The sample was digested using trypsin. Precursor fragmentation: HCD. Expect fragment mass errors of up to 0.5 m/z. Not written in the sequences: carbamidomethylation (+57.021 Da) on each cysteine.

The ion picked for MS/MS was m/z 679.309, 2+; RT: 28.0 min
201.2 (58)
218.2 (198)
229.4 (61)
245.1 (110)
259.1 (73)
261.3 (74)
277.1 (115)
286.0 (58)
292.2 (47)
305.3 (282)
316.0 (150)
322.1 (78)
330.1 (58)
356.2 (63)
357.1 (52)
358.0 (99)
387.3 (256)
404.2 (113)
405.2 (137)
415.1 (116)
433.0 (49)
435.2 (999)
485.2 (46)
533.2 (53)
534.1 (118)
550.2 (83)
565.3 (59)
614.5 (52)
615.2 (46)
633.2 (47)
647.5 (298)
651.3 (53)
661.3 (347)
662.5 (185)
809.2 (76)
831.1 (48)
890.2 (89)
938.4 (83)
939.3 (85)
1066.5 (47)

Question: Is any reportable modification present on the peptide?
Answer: Yes, as follows: oxidation on M3.

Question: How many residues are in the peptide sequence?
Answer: 11 residues.

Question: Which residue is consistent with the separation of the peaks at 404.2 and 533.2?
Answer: The gap amounts to 129.0; the matching residue is glutamate (E) at residue mass 129.0.

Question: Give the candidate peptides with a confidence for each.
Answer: SGM(ox)KEEFEWAK
Probability: 99%

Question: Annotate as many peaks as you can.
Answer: 218.2 [y(2)]; 404.2 [y(3)]; 533.2 [y(4)]; 809.2 [y(6)]; 405.2 [y(6)(2+)]; 938.4 [y(7)]; 1066.5 [y(8)]; 534.1 [y(8)(2+)]; 292.2 [b(3)]; 661.3 [b(6)-NH3]; 662.5 [b(6)-NH3 M+1]